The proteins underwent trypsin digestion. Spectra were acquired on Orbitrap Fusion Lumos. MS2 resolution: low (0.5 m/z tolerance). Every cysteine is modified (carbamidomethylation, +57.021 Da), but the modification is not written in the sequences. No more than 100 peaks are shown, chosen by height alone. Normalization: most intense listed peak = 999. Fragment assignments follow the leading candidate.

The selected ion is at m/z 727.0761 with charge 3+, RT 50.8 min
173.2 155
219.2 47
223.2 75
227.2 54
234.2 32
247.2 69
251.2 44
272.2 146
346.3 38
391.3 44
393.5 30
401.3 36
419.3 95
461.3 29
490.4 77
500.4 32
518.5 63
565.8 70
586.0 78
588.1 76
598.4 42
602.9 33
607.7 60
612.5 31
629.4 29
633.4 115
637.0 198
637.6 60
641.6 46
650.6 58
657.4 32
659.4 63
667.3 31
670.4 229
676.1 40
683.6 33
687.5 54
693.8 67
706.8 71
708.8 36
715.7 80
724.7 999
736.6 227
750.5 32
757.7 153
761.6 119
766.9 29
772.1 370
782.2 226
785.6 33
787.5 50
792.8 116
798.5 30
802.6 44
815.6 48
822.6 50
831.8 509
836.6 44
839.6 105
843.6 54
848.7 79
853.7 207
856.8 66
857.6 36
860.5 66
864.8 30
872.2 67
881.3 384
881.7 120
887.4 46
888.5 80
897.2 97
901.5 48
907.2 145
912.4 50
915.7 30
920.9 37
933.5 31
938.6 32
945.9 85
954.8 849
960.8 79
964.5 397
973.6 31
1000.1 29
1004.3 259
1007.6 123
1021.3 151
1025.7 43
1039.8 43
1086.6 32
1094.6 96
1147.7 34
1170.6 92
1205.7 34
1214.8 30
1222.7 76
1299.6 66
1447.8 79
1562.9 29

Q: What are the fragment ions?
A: 724.7 is y13^2+ | 954.8 is y17^2+ | 831.8 is y15^2+ | 964.5 is b18-18^2+ | 881.3 is y16^2+ | 1004.3 is y18^2+ | 782.2 is y14^2+ | 637.0 is y17^3+ | 173.2 is b2 | 272.2 is b3 | 1007.6 is y9 | 761.6 is y7 | 633.4 is y6 | 1094.6 is y10 | 419.3 is b4 | 1447.8 is y13 | 1222.7 is y11 | 860.5 is y8 | 518.5 is b5 | 843.6 is y8-17 | 802.6 is b15^2+ | 1039.8 is y19^2+ | 676.1 is y12^2+ | 401.3 is b4-18 | 1205.7 is y11-17 | 500.4 is b5-18 | 234.2 is y2 | 973.6 is b18^2+ | 1562.9 is y14

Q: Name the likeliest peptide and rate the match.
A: {"TAVFVVDPKQSFVKGTIQSK": "99%"}